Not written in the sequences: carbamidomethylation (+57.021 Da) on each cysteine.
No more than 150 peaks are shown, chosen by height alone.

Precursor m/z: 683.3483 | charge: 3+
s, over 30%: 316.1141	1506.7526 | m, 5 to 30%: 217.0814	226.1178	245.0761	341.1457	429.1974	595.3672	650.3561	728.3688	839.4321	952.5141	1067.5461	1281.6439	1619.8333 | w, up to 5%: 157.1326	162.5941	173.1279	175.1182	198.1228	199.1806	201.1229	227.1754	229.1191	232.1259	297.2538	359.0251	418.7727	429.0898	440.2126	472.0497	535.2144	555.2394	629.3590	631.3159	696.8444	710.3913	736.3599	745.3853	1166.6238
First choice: DEALIPQDVDLEDGLHIR, very strong, 99%
PTMs: none; Chemical formula: C88H142N24O32; Monoisotopic mass: 2047.0222 Da; Precursor error: +0.4 ppm; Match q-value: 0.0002; Stretches of unproven order: D1-E2, P6-Q7, G14-I17
Fragment assignments:
175.1182: y1
198.1228: int PQ-CO
199.1806: int LI-CO
201.1229: int DL-CO
217.0814: a2
226.1178: int PQ
227.1754: int LI
229.1191: int DL
245.0761: b2
316.1141: b3
341.1457: int PQD
429.1974: b4
440.2126: int PQDV
555.2394: int PQDVD
595.3672: y5
696.8444: y12-NH3(2+)
710.3913: y6
839.4321: y7
952.5141: y8
1067.5461: y9
1166.6238: y10
1281.6439: y11
1506.7526: y13
1619.8333: y14

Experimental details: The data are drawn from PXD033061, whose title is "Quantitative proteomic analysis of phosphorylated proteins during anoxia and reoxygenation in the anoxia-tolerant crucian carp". Organism: Carassius carassius. Sample details: material: brain; extract: phosphopeptides (TiO2 enrichment). Enzyme used for proteolysis: trypsin. Recorded on Q Exactive.